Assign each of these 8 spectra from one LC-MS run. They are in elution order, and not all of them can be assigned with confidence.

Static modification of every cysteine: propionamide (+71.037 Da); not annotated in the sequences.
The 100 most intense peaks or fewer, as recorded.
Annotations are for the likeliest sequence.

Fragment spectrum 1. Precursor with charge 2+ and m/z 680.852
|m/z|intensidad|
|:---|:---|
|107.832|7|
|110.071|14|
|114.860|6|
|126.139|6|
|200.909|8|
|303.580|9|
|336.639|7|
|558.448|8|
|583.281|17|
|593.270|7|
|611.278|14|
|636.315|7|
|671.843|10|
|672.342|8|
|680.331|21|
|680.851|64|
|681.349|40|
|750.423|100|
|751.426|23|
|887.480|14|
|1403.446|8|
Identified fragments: y8 750.423; y9 887.480; b6 611.278; b6-H2O 593.270; a6 583.281; parent-H2O 2+ 671.843; parent 2+ 680.851; imm. H 110.071; parent-H2O 2+ iso1 672.342; parent 2+ iso1 681.349; y8 iso1 751.426
Plausible peptides:
* ATTEAHPGPGIGPR [0.60]
* anything else [0.40]

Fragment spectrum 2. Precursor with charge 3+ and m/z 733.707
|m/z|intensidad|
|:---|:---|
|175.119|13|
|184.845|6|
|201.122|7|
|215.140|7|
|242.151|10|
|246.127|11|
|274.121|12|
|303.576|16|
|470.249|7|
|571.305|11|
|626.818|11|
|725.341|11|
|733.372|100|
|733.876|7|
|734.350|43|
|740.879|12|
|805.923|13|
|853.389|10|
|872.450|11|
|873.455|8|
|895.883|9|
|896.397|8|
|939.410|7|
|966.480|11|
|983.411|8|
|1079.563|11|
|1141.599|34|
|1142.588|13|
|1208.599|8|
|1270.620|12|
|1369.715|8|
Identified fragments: y1 175.119; y10 1141.599; y10 2+ 571.305; y12 1369.715; y14 2+ 805.923; b2 274.121; b11 1270.620; y11-H2O 2+ 626.818; y13-NH3 2+ 740.879; a2 246.127; int LQ 242.151
Plausible peptides:
* VCSEVLQVEPDNVNALKDR [0.90]
Formula: C92H155N27O33S
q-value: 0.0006
Source protein: DnaJ homolog subfamily C member 3 (DNAJC3, Q27968)

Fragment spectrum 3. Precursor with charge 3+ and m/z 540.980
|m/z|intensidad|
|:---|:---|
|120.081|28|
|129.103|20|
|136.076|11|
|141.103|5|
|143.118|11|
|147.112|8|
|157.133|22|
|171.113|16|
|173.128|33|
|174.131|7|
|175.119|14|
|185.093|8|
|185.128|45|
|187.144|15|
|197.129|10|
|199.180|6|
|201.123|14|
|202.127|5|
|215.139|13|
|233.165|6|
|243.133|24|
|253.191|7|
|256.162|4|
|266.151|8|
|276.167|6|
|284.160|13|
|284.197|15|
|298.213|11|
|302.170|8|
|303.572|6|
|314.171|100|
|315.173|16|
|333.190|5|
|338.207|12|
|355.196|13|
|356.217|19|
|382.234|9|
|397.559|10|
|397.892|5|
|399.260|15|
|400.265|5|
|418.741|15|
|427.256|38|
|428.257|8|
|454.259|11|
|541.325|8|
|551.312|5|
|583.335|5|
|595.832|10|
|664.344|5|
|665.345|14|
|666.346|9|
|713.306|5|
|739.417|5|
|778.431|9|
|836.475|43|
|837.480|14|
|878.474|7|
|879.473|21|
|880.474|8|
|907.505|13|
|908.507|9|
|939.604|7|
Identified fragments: y1 175.119; y2 276.167; y3 333.190; y5 583.335; y7 739.417; y8 836.475; y8 2+ 418.741; y9 907.505; y9 2+ 454.259; y12 2+ 595.832; b2 171.113; b3 284.197; a2 143.118; int PSV-H2O 266.151; int PSV 284.160; int PSVA 355.196; imm. F 120.081; y8 iso1 837.480; y9 iso1 908.507
Plausible peptides:
* VAIFPSVAPGVLHGTR [0.99]
Formula: C75H121N21O19
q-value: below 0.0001
Source protein: WD repeat domain 73 (WDR73, A0AAA9TA72)

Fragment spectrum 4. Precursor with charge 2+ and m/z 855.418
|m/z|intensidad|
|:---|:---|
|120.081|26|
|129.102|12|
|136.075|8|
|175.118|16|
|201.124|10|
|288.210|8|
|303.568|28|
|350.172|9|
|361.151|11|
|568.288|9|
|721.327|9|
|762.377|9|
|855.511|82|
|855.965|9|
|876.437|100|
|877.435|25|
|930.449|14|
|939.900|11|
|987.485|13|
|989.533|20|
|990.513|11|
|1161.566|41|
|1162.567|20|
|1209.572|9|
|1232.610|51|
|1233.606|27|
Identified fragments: y1 175.118; y8 876.437; y9 989.533; y11 1161.566; y12 1232.610; b8 721.327; b4-H2O 361.151; imm. F 120.081; y8 iso1 877.435; y11 iso1 1162.567; y12 iso1 1233.606
Plausible peptides:
* FGSSVAGDIPTGFMAPR [0.90]
Formula: C76H116N20O23S
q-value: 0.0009
Source protein: Solute carrier family 26 member 1 (SLC26A1, A0A3Q1M3P2)

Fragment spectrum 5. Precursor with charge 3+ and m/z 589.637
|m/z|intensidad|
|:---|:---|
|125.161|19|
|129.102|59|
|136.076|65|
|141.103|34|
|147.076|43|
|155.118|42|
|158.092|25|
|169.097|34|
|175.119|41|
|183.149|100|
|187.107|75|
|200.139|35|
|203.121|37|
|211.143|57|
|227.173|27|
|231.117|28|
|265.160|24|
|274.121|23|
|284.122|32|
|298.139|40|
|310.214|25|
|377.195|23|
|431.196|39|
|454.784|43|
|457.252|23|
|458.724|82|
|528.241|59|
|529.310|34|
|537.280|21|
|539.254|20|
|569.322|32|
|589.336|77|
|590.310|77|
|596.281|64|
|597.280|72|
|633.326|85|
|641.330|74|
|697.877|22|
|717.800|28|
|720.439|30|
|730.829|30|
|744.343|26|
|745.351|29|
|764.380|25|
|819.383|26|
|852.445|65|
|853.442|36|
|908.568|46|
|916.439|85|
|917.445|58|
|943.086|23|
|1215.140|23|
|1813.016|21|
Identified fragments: y5 633.326; y7 819.383; y8 916.439; y8 2+ 458.724; b2 231.117; b4 431.196; b5 528.241; b6 641.330; y1-H2O 129.102; y8-CH4SO 852.445; a2 203.121; int PAD 284.122; int AEP 298.139; y8-CH4SO iso1 853.442; y8 iso1 917.445
Plausible peptides:
* VMAEPIPLPADPM[Oxidation]ELK [0.90]
Formula: C79H131N17O24S2
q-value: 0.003
Source protein: SURF1-like protein (SURF1, A0AAA9TQL6)

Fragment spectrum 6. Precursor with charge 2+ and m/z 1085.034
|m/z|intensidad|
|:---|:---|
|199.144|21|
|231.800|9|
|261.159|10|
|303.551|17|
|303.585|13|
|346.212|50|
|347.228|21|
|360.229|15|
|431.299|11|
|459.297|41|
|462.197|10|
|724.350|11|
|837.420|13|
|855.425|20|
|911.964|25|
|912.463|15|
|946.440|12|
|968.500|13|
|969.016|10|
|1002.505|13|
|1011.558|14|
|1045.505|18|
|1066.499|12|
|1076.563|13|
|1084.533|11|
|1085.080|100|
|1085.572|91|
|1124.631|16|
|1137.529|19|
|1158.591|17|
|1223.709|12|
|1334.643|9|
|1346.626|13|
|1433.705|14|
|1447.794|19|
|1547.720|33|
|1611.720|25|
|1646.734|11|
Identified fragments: y6 724.350; y7 837.420; y9 1066.499; y10 1137.529; y15 1611.720; b2 199.144; b3 346.212; b4 459.297; y9-CH4SO 1002.505; y15-CH4SO 1547.720; a4 431.299; int VFL 360.229
Plausible peptides:
* VVFLVNSGSEANDLAM[Oxidation]LM[Oxidation]AR [0.90]
Formula: C92H153N25O31S2
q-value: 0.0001
Source protein: Alanine--glyoxylate aminotransferase 2, mitochondrial (AGXT2, Q17QF0)

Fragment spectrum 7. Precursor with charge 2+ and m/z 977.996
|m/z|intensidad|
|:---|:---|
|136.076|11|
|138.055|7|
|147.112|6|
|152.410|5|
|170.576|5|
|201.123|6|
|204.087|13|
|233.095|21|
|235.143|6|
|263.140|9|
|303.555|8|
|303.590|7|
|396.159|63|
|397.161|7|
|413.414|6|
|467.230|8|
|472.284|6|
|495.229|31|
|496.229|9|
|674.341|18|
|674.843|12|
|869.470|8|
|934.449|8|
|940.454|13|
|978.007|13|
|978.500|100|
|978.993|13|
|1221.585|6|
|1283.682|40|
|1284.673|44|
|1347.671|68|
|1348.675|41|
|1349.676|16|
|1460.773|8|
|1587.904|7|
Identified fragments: y4 472.284; y9 869.470; y13 1347.671; y13 2+ 674.341; y14 1460.773; b2 233.095; b3 396.159; b4 495.229; a4 467.230; int LS 201.123; int YV-CO 235.143; int YV 263.140; imm. Y 136.076; b3 iso1 397.161; b4 iso1 496.229; y13 2+ iso1 674.843; y13 iso1 1348.675; y13 iso2 1349.676
Plausible peptides:
* TMYVIPFSM[Oxidation]GPVGSPLSR [0.90]
Formula: C88H139N21O25S2
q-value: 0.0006
Source protein: Phosphoenolpyruvate carboxykinase [GTP], mitochondrial (PCK2, F1MDS3)

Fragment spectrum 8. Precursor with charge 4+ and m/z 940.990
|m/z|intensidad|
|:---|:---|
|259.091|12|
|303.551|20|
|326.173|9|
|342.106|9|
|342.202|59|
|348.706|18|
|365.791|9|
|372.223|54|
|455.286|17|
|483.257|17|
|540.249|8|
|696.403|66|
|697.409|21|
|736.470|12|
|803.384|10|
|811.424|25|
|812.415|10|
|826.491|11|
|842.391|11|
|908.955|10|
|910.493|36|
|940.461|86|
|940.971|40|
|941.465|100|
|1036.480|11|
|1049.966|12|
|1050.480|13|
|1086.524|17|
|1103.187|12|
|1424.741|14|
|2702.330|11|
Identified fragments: y3 372.223; y6 696.403; y6 2+ 348.706; y7 811.424; y8 910.493; b3 342.202; b4 455.286; y4-NH3 483.257; y6 iso1 697.409
Plausible peptides:
* VELLPALTDNYM[Oxidation]YLLIDEDTKEAAIVDPVQPQK [0.60]
* anything else [0.40]

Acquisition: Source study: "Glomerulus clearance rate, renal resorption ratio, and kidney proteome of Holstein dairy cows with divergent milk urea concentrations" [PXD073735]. In terms of species, the sample is from Bos taurus. Sample conditions: strain: German Holstein; material: kidney cortex and medulla; medium: total mixed ration, 15% crude protein. Protease used: trypsin. The measurements were made on Q Exactive HF.